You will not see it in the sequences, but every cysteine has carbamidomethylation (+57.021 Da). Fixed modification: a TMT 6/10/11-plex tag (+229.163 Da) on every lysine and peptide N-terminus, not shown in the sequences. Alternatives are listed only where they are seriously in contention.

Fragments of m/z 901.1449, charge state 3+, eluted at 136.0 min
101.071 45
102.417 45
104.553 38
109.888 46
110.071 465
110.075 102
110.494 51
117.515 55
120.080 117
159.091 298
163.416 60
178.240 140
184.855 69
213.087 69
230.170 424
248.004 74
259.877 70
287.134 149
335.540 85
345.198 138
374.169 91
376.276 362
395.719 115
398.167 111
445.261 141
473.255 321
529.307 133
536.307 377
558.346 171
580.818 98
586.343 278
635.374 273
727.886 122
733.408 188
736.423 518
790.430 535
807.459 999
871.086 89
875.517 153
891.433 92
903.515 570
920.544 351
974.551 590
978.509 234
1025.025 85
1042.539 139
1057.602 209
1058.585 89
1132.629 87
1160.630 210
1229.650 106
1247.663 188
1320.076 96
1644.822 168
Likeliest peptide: DQIFGLAWSPDGQHLATVCK, 99%
Elemental formula: C116[13C]8H191N29[15N]2O34S
Calculated mass: 2700.4100 Da
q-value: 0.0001
Precursor neutral mass: 2700.413 Da
Identified fragments: [(101.071, "imm Q"), (110.071, "imm H"), (120.080, "imm F"), (159.091, "imm W"), (213.087, "int. PD"), (230.170, "tag ion"), (345.198, "b(1)+"), (376.276, "y(1)+"), (395.719, "y(5)-NH3++"), (398.167, "int. PDGQ"), (445.261, "a(2)+"), (473.255, "b(2)+"), (529.307, "y(7)++"), (536.307, "y(2)+"), (558.346, "a(3)+"), (586.343, "b(3)+"), (635.374, "y(3)+"), (727.886, "y(11)++"), (733.408, "b(4)+"), (736.423, "y(4)+"), (790.430, "b(5)+"), (807.459, "y(5)+"), (875.517, "a(6)+"), (903.515, "b(6)+"), (920.544, "y(6)+"), (974.551, "b(7)+"), (1025.025, "b(17)-H2O++"), (1057.602, "y(7)+"), (1132.629, "a(8)+"), (1160.630, "b(8)+"), (1229.650, "b(9)-H2O+"), (1247.663, "b(9)+"), (1644.822, "b(13)+")]

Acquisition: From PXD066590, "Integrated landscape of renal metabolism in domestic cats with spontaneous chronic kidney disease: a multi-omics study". Sampled organism(s): Felis catus. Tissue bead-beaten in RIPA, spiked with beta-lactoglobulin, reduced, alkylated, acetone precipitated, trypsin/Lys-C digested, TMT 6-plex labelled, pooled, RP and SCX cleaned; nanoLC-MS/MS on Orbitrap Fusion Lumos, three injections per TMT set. Sample conditions: material: kidney medulla. Peptides were generated by digestion with trypsin. The mass spectrometer was Orbitrap Fusion Lumos.